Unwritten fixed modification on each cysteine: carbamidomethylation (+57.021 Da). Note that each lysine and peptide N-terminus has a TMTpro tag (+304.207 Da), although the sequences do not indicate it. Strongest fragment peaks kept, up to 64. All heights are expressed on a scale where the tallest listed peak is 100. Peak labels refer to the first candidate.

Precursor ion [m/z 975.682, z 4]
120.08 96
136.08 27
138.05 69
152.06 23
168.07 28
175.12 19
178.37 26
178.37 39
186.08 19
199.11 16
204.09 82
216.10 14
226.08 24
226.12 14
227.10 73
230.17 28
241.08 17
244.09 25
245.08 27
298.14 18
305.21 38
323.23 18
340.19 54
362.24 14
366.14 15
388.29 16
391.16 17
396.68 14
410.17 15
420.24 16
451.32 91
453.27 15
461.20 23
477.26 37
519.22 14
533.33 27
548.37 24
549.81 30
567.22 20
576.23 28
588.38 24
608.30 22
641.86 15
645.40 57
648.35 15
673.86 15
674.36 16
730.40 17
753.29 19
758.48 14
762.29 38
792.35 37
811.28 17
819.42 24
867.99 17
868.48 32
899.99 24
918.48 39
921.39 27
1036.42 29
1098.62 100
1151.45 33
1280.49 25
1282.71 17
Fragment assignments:
mz,ion
120.08,imm(F)
298.14,int(APE)
305.21,cleaved tag
340.19,int(PEI)
362.24,b1+
391.16,int(NEF)
410.17,int(FFD)
451.32,y1+
453.27,int(PEII)
477.26,b2+
549.81,y7++
588.38,y2+
608.30,b3+
641.86,y9-CH4SO++
645.40,y3+
673.86,y9++
674.36,y9++ M+1
730.40,y10++
758.48,y4+
792.35,b5-H3PO4+
867.99,y13-CH4SO++
868.48,y13-CH4SO++ M+1
899.99,y13++
921.39,b6-H3PO4+
1036.42,b7-H3PO4+
1098.62,y7+
1151.45,b8-H3PO4+
1280.49,b9-H3PO4+
1282.71,y9-CH4SO+
Proposed peptide: GDMS(ph)DEDDENEFFDAPEIITM(ox)PENLGHK
Chance of being right: 99%
Calculated mass: 3898.7088 Da
Share of listed intensity explained: 50%
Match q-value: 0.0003
Source protein: Oxysterol-binding protein 1 (Osbp, Q3B7Z2)
Species: Mus musculus
Order not shown by the fragments: S4-A15, P16-I18, T20-M21, P22-N24

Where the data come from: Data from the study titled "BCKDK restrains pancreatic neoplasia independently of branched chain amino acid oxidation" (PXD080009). Sample: Mus musculus. Sample details: material: pancreas tissue; extract: phosphopeptide enrichment (Fe-NTA). Enzymatic digestion was performed using trypsin. Peptides were fragmented with HCD and the spectra were recorded on Orbitrap Fusion Lumos.